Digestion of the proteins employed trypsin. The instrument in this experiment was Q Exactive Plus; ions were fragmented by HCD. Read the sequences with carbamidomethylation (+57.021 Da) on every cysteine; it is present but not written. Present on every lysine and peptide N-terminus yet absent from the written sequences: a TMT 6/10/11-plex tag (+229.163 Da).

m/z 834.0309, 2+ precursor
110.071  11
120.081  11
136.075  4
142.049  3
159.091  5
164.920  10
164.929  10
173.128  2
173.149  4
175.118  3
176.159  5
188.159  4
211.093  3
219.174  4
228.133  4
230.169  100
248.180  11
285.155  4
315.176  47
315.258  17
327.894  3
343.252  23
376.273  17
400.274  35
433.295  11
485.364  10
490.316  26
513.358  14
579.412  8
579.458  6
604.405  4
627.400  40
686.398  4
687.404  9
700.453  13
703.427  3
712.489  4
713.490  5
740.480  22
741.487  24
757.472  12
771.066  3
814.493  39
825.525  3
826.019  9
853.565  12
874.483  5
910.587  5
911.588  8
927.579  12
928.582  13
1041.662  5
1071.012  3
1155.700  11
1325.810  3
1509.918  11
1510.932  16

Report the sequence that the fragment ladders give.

From precursor m/z 834.0309 and charge 2+, the neutral mass comes to 1666.047 Da.

y series read C-terminus first; origin at water plus a proton (19.018):
y1 376.273: +357.255 = K(+229.16)
y2 433.295: +57.022 = G
y3 490.316: +57.021 = G
y5 700.453: +210.137 = maybe L/I + P; order not shown
y6 757.472: +57.019 = G
y7 814.493: +57.021 = G
y8 927.579: +113.086 = L/I
From: last y ion; to: whole peptide (MH+); difference: 739.48 = an open gap

b ladder (N-terminus first), start = proton (1.007):
b1 343.252: +342.245 = L/I with the terminal +229.16
b2 400.274: +57.022 = G
b3 513.358: +113.084 = L/I
b4 627.400: +114.042 = N
b5 740.480: +113.080 = L/I
b6 853.565: +113.085 = L/I
b7 910.587: +57.022 = G

So far the sequence reads LGLNLLGG{210.137}GGK, with masses in place of the unread parts. Read L as L or I.

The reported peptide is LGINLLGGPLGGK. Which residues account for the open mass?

210.137 Da is PL, whose residues add up to 210.137.
Whole peptide: calculated 1666.055 Da, measured 1666.047.

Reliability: 99%
Peak labels: 230.169 tag ion; 627.400 b4; 814.493 y7; 400.274 b2; 490.316 y3; 343.252 b1; 740.480 b5; 315.258 a1; 376.273 y1; 513.358 b3; 700.453 y5; 928.582 y8 13C; 853.565 b6; 927.579 y8; 757.472 y6; 433.295 y2; 485.364 a3; 910.587 b7; 228.133 internal IN; 285.155 internal GIN; 712.489 a5; 825.525 parent-NH3(2+)